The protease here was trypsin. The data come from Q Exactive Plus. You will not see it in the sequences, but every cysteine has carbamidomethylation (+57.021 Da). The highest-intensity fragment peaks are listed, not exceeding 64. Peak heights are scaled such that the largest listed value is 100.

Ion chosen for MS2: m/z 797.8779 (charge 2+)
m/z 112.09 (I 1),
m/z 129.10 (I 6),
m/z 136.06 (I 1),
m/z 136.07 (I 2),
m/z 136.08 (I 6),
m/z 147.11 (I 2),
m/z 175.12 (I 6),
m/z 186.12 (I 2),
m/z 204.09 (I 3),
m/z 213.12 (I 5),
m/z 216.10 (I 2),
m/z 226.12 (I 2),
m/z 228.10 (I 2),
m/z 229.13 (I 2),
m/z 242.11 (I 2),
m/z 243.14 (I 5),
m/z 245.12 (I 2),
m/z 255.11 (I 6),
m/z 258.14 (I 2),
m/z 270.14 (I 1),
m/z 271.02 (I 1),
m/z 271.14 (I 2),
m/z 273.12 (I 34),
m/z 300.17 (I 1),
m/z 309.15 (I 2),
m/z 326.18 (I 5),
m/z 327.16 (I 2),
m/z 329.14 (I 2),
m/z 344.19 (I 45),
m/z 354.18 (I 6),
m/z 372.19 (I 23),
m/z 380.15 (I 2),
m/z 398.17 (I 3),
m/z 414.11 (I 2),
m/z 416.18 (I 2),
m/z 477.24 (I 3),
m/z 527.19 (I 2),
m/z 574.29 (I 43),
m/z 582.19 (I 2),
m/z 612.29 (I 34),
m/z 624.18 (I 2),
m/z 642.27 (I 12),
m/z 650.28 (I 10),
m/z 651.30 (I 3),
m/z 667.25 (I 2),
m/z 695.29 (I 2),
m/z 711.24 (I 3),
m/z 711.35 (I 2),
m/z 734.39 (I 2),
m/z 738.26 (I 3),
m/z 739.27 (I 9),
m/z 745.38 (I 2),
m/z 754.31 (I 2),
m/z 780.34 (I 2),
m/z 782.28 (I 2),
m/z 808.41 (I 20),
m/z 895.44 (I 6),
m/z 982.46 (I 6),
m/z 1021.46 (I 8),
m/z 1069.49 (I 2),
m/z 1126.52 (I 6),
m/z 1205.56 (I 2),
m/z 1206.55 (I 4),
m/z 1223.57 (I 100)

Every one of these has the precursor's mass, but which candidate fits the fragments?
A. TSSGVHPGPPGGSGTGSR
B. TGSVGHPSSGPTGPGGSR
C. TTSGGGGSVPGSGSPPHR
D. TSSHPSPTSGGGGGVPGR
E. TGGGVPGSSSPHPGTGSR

TGGGVPGSSSPHPGTGSR (E). Tally of matched b and y ions: 2 for A, 1 for B, 1 for C, 1 for D and 15 for E.

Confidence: 90%
Fragment matches: 112.09 -> immonium R-17, 175.12 -> y1, 216.10 -> b3, 242.11 -> int. PGS, 245.12 -> y2-17, 255.11 -> b4-18, 271.14 -> int. GGGV, 273.12 -> b4, 329.14 -> int. PGSS, 344.19 -> a5, 354.18 -> b5-18, 372.19 -> b5, 416.18 -> int. PGSSS, 477.24 -> y5, 574.29 -> y6, 612.29 -> y13(2+), 711.35 -> y7, 808.41 -> y8, 895.44 -> y9, 982.46 -> y10, 1021.46 -> b12, 1069.49 -> y11, 1126.52 -> y12, 1205.56 -> y13-18, 1206.55 -> y13-17, 1223.57 -> y13